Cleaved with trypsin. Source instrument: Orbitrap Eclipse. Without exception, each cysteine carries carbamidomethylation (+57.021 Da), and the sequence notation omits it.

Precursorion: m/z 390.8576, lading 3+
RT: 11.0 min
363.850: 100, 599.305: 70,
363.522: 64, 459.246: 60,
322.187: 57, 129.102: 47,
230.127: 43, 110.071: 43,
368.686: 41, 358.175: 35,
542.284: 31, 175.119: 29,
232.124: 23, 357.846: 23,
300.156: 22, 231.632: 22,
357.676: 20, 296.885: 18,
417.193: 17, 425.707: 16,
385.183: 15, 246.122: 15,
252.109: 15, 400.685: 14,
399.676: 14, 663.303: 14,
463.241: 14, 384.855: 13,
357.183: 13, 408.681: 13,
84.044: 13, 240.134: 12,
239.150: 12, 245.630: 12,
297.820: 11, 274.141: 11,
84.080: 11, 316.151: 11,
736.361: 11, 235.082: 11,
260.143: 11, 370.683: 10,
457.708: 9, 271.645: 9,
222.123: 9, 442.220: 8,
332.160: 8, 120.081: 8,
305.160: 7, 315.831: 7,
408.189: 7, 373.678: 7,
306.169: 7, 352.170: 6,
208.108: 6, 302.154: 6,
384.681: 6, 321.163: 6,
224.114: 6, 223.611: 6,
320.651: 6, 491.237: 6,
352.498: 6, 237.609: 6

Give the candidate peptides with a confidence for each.
QKNHGM[Oxidation]HFR
Posterior probability: 0.99

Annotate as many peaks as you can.
immonium Q-NH3 = 84.044, immonium K-NH3 = 84.080, immonium H = 110.071, b2-H2O^2+ = 120.081, y1 = 175.119, y3^2+ = 230.127, b2-H2O = 239.150, b2-NH3 = 240.134, b4-H2O^2+ = 245.630, b4-NH3^2+ = 246.122, b5-H2O^2+ = 274.141, y2-NH3 = 305.160, y2 = 322.187, y6-CH4SO^2+ = 368.686, parent-H2O^3+ = 384.855, parent-NH3^3+ = 385.183, y6^2+ = 400.685, y7-CH4SO^2+ = 425.707, y3-NH3 = 442.220, y7^2+ = 457.708, y3 = 459.246, b4-NH3 = 491.237, y4-CH4SO = 542.284, y5-CH4SO = 599.305, y5 = 663.303, y6-CH4SO = 736.361

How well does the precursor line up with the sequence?
Calc. m/z 390.8577, error -0.2 ppm.

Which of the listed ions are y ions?
y1, y2, y3, y5, y6 and y7.

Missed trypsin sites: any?
Yes; the enzyme missed 1, after K2.